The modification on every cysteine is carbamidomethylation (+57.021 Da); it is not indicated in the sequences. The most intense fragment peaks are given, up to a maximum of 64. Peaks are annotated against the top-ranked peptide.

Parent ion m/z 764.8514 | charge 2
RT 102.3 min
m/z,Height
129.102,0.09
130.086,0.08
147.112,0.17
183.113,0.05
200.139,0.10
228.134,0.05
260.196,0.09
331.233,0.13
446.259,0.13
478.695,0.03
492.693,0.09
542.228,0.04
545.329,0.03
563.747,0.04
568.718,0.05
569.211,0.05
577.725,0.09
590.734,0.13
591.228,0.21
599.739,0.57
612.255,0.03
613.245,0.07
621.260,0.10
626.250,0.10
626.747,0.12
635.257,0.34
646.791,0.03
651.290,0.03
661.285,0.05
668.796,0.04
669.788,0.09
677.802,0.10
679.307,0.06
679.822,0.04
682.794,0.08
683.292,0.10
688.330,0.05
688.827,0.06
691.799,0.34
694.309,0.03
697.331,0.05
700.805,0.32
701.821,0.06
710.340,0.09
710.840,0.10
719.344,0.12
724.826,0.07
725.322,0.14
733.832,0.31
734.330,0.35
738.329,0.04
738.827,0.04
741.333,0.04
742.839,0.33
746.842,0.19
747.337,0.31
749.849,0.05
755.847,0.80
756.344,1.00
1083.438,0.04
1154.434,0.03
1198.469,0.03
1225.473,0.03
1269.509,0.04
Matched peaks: {"147.112": "y1 +K", "260.196": "y2 +L", "331.233": "y3 +A", "446.259": "y4 +D", "545.329": "y5 +V", "651.290": "y11²⁺", "228.134": "b2 +QV", "1083.438": "b9", "1198.469": "b10 +D", "1269.509": "b11 +A", "129.102": "y1-H2O", "130.086": "y1-NH3", "694.309": "y6-H2O", "200.139": "a2", "755.847": "p-H2O²⁺", "756.344": "p-NH3²⁺"}
Assignment: QVQSLTCEVDALK, carrying a calcium ion in place of two protons (+37.947 Da) at an undetermined site, low, 60%
Neutral mass: 1527.688 Da

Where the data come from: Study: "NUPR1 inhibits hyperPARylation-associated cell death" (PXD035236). Source species: Homo sapiens. Sample details: strain: MiaPaCa-2; material: cell lysate immunoprecipitate; genotype: Flag-NUPR1 overexpression; treatment: control (complete DMEM); time: 24 h; extract: anti-Flag immunoprecipitation. Digestion enzyme: trypsin. The measurements used Q Exactive Plus as the mass spectrometer and HCD for fragmentation.